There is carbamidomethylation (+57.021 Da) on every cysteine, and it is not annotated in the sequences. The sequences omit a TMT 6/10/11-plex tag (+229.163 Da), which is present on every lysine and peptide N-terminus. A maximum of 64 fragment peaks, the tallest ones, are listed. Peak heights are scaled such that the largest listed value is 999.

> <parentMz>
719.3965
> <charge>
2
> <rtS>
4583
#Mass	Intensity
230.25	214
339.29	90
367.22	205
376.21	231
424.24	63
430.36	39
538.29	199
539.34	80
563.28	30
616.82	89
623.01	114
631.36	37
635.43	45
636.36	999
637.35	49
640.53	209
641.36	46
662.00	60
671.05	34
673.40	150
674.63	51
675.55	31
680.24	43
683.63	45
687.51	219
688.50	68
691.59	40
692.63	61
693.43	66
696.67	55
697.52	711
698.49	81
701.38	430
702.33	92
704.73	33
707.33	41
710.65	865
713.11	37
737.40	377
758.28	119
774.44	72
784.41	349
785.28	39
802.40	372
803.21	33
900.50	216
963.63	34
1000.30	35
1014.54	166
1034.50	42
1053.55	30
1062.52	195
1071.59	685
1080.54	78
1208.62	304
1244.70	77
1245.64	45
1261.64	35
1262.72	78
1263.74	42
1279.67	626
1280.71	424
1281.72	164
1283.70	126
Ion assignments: y1 +K at 376.21, y2 +Y at 539.34, y3 +P at 636.36, y4 +T at 737.40, y5 +Y at 900.50, y6 +N at 1014.54, y7 +G at 1071.59, b1 +H at 367.22, b2 +G at 424.24, b3 +N at 538.29, b4 +Y at 701.38, b5 +T at 802.40, b7 +PY at 1062.52, y7-H2O at 1053.55, b5-H2O at 784.41, a1 at 339.29, a4 at 673.40, a5 at 774.44, a7 at 1034.50, prec-H2O^2 at 710.65, y3 13C at 637.35, b4 13C at 702.33, b5 13C at 803.21
Top hit: HGNYTPYK (99%)
Mods: only the fixed ones | Chemical formula: C61[13C]8H102N14[15N]2O17 | Theoretical neutral mass: 1436.7818 Da | Precursor error: -2.3 ppm | Explained intensity: 56% | Backbone bonds with an ion: 7 of 7 | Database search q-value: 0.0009 | Protein's organism: Rattus norvegicus | Cleavage: one end was not made by the enzyme

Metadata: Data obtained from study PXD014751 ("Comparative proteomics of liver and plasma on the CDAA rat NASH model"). Sampled organism(s): Rattus norvegicus. Experimental condition: strain: Han Wistar (RjHan:WI); time: 12 weeks on diet; diet: CDAA and CSAA animals mixed in one TMT plex. Protease for the digest: trypsin. Tandem mass spectra were obtained on Orbitrap Fusion Lumos by means of CID fragmentation. Fragments were measured at unit resolution, so match them within 0.5 m/z.